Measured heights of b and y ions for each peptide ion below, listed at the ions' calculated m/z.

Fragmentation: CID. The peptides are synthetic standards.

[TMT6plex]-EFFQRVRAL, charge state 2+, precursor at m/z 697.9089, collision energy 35
Peak: 1036.578, Intensity: 26 <b6> | Peak: 937.509, Intensity: 13 <b5> | Peak: 889.537, Intensity: 6 <y7>
Peak: 781.408, Intensity: 16 <b4> | Peak: 653.350, Intensity: 32 <b3> | Peak: 632.362, Intensity: 100 <b8++>
Peak: 614.410, Intensity: 6 <y5> | Peak: 596.843, Intensity: 68 <b7++> | Peak: 518.806, Intensity: 94 <y8++>
Peak: 506.281, Intensity: 13 <b2> | Peak: 469.258, Intensity: 10 <b5++> | Peak: 458.309, Intensity: 13 <y4>
Peak: 359.213, Intensity: 32 <b1>

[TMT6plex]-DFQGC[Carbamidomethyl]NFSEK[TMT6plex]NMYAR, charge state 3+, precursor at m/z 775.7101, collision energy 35
Peak: 1488.747, Intensity: 2 <y10> | Peak: 1374.704, Intensity: 4 <y9> | Peak: 1314.562, Intensity: 10 <b9>
Peak: 1227.635, Intensity: 10 <y8> | Peak: 1185.520, Intensity: 4 <b8> | Peak: 1140.603, Intensity: 6 <y7>
Peak: 1098.488, Intensity: 17 <b7> | Peak: 1076.006, Intensity: 83 <b14++> | Peak: 1040.487, Intensity: 54 <b13++>
Peak: 1011.561, Intensity: 12 <y6> | Peak: 990.967, Intensity: 73 <y14++> | Peak: 958.955, Intensity: 25 <b12++>
Peak: 951.419, Intensity: 38 <b6> | Peak: 917.432, Intensity: 23 <y13++> | Peak: 893.435, Intensity: 58 <b11++>
Peak: 853.403, Intensity: 46 <y12++> | Peak: 837.376, Intensity: 23 <b5> | Peak: 836.414, Intensity: 29 <b10++>
Peak: 824.892, Intensity: 12 <y11++> | Peak: 744.877, Intensity: 100 <y10++> | Peak: 687.856, Intensity: 23 <y9++>
Peak: 677.346, Intensity: 25 <b4> | Peak: 654.303, Intensity: 21 <y5> | Peak: 620.324, Intensity: 33 <b3>
Peak: 614.321, Intensity: 17 <y8++> | Peak: 570.805, Intensity: 4 <y7++> | Peak: 540.260, Intensity: 10 <y4>
Peak: 506.284, Intensity: 21 <y6++> | Peak: 492.266, Intensity: 15 <b2> | Peak: 409.219, Intensity: 6 <y3>
Peak: 345.197, Intensity: 56 <b1> | Peak: 246.156, Intensity: 2 <y2>

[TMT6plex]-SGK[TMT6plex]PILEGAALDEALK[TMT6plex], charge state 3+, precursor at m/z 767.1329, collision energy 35
Peak: 1568.910, Intensity: 5 <y13> | Peak: 1495.925, Intensity: 1 <b11> | Peak: 1382.841, Intensity: 3 <b10>
Peak: 1358.773, Intensity: 7 <y11> | Peak: 1311.804, Intensity: 4 <b9> | Peak: 1245.689, Intensity: 9 <y10>
Peak: 1240.767, Intensity: 1 <b8> | Peak: 1183.745, Intensity: 5 <b7> | Peak: 1116.646, Intensity: 22 <y9>
Peak: 1059.625, Intensity: 7 <y8> | Peak: 1054.703, Intensity: 4 <b6> | Peak: 992.098, Intensity: 5 <y15++>
Peak: 988.588, Intensity: 24 <y7> | Peak: 963.587, Intensity: 35 <y14++> | Peak: 962.561, Intensity: 25 <b15++>
Peak: 941.618, Intensity: 6 <b5> | Peak: 917.551, Intensity: 32 <y6> | Peak: 906.019, Intensity: 37 <b14++>
Peak: 870.501, Intensity: 44 <b13++> | Peak: 828.534, Intensity: 11 <b4> | Peak: 805.980, Intensity: 93 <b12++>
Peak: 804.466, Intensity: 61 <y5> | Peak: 784.958, Intensity: 6 <y13++> | Peak: 748.466, Intensity: 79 <b11++>
Peak: 736.432, Intensity: 19 <y12++> | Peak: 731.482, Intensity: 21 <b3> | Peak: 691.924, Intensity: 87 <b10++>
Peak: 689.440, Intensity: 52 <y4> | Peak: 679.890, Intensity: 5 <y11++> | Peak: 656.405, Intensity: 100 <b9++>
Peak: 623.348, Intensity: 45 <y10++> | Peak: 620.887, Intensity: 41 <b8++> | Peak: 592.376, Intensity: 44 <b7++>
Peak: 560.397, Intensity: 42 <y3> | Peak: 530.316, Intensity: 3 <y8++> | Peak: 527.855, Intensity: 35 <b6++>
Peak: 494.797, Intensity: 1 <y7++> | Peak: 489.360, Intensity: 40 <y2> | Peak: 471.313, Intensity: 26 <b5++>
Peak: 459.279, Intensity: 2 <y6++> | Peak: 414.771, Intensity: 2 <b4++> | Peak: 402.737, Intensity: 16 <y5++>
Peak: 376.276, Intensity: 52 <y1> | Peak: 374.224, Intensity: 2 <b2> | Peak: 366.244, Intensity: 9 <b3++>
Peak: 345.223, Intensity: 3 <y4++> | Peak: 317.202, Intensity: 4 <b1>

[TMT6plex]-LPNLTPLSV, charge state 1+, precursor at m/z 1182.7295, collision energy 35
Peak: 1065.651, Intensity: 25 <b8> | Peak: 978.619, Intensity: 23 <b7> | Peak: 840.483, Intensity: 45 <y8>
Peak: 768.482, Intensity: 100 <b5> | Peak: 667.434, Intensity: 28 <b4> | Peak: 554.350, Intensity: 10 <b3>
Peak: 516.303, Intensity: 2 <y5> | Peak: 415.255, Intensity: 8 <y4> | Peak: 343.254, Intensity: 6 <b1>

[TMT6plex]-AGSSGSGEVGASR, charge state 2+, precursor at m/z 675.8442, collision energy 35
Peak: 1176.569, Intensity: 32 <b12> | Peak: 1089.537, Intensity: 26 <b11> | Peak: 1050.481, Intensity: 37 <y12>
Peak: 1018.500, Intensity: 5 <b10> | Peak: 993.460, Intensity: 11 <y11> | Peak: 961.479, Intensity: 42 <b9>
Peak: 906.428, Intensity: 26 <y10> | Peak: 862.410, Intensity: 100 <b8> | Peak: 819.396, Intensity: 47 <y9>
Peak: 762.374, Intensity: 16 <y8> | Peak: 733.368, Intensity: 16 <b7> | Peak: 676.346, Intensity: 11 <b6>
Peak: 618.321, Intensity: 37 <y6> | Peak: 589.314, Intensity: 16 <b5> | Peak: 532.293, Intensity: 21 <b4>
Peak: 525.744, Intensity: 5 <y12++> | Peak: 489.278, Intensity: 63 <y5> | Peak: 453.717, Intensity: 5 <y10++>
Peak: 445.261, Intensity: 21 <b3> | Peak: 358.229, Intensity: 21 <b2> | Peak: 333.188, Intensity: 21 <y3>
Peak: 301.207, Intensity: 11 <b1>

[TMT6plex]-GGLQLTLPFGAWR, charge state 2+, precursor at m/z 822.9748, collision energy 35
Peak: 1470.831, Intensity: 8 <b12> | Peak: 1358.758, Intensity: 9 <y12> | Peak: 1301.736, Intensity: 7 <y11>
Peak: 1284.751, Intensity: 19 <b11> | Peak: 1213.714, Intensity: 8 <b10> | Peak: 1188.652, Intensity: 30 <y10>
Peak: 1156.693, Intensity: 8 <b9> | Peak: 1060.594, Intensity: 42 <y9> | Peak: 947.510, Intensity: 55 <y8>
Peak: 912.572, Intensity: 83 <b7> | Peak: 846.462, Intensity: 28 <y7> | Peak: 799.488, Intensity: 64 <b6>
Peak: 733.378, Intensity: 100 <y6> | Peak: 698.440, Intensity: 46 <b5> | Peak: 636.325, Intensity: 5 <y5>
Peak: 585.356, Intensity: 63 <b4> | Peak: 530.801, Intensity: 7 <y9++> | Peak: 489.257, Intensity: 7 <y4>
Peak: 474.259, Intensity: 7 <y8++> | Peak: 457.297, Intensity: 24 <b3> | Peak: 432.235, Intensity: 2 <y3>
Peak: 361.198, Intensity: 5 <y2> | Peak: 344.213, Intensity: 21 <b2> | Peak: 287.192, Intensity: 5 <b1>

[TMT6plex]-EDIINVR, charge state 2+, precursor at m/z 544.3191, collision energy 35
Peak: 913.519, Intensity: 26 <b6> | Peak: 814.451, Intensity: 55 <b5> | Peak: 729.425, Intensity: 18 <y6>
Peak: 700.408, Intensity: 34 <b4> | Peak: 614.398, Intensity: 100 <y5> | Peak: 587.324, Intensity: 34 <b3>
Peak: 501.314, Intensity: 11 <y4> | Peak: 474.240, Intensity: 100 <b2> | Peak: 388.230, Intensity: 5 <y3>
Peak: 365.216, Intensity: 1 <y6++> | Peak: 359.213, Intensity: 13 <b1> | Peak: 274.187, Intensity: 3 <y2>
Peak: 175.119, Intensity: 15 <y1>

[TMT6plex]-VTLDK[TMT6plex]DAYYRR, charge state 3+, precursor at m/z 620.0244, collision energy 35
Peak: 1130.682, Intensity: 5 <b6> | Peak: 843.411, Intensity: 12 <y6> | Peak: 842.477, Intensity: 84 <b10++>
Peak: 765.417, Intensity: 7 <y10++> | Peak: 764.427, Intensity: 7 <b9++> | Peak: 728.384, Intensity: 13 <y5>
Peak: 714.893, Intensity: 1 <y9++> | Peak: 682.895, Intensity: 6 <b8++> | Peak: 658.397, Intensity: 29 <b4>
Peak: 657.347, Intensity: 2 <y4> | Peak: 601.363, Intensity: 23 <b7++> | Peak: 600.838, Intensity: 100 <y7++>
Peak: 565.845, Intensity: 35 <b6++> | Peak: 543.370, Intensity: 3 <b3> | Peak: 508.331, Intensity: 2 <b5++>
Peak: 494.283, Intensity: 2 <y3> | Peak: 430.286, Intensity: 2 <b2> | Peak: 364.696, Intensity: 10 <y5++>
Peak: 329.239, Intensity: 6 <b1> | Peak: 175.119, Intensity: 3 <y1>

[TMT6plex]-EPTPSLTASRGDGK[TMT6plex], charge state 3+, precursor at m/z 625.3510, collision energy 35
Peak: 1317.732, Intensity: 1 <y11> | Peak: 1026.567, Intensity: 1 <b8> | Peak: 955.530, Intensity: 2 <b7>
Peak: 854.482, Intensity: 3 <b6> | Peak: 758.420, Intensity: 100 <y13++> | Peak: 749.889, Intensity: 8 <b13++>
Peak: 741.398, Intensity: 4 <b5> | Peak: 721.378, Intensity: 47 <b12++> | Peak: 709.894, Intensity: 2 <y12++>
Peak: 659.370, Intensity: 11 <y11++> | Peak: 635.354, Intensity: 6 <b10++> | Peak: 610.843, Intensity: 14 <y10++>
Peak: 605.346, Intensity: 15 <y4> | Peak: 567.327, Intensity: 1 <y9++> | Peak: 557.313, Intensity: 6 <b3>
Peak: 548.324, Intensity: 2 <y3> | Peak: 510.785, Intensity: 1 <y8++> | Peak: 460.262, Intensity: 3 <y7++>
Peak: 433.297, Intensity: 36 <y2> | Peak: 381.227, Intensity: 2 <y5++> | Peak: 376.276, Intensity: 1 <y1>
Peak: 359.213, Intensity: 24 <b1>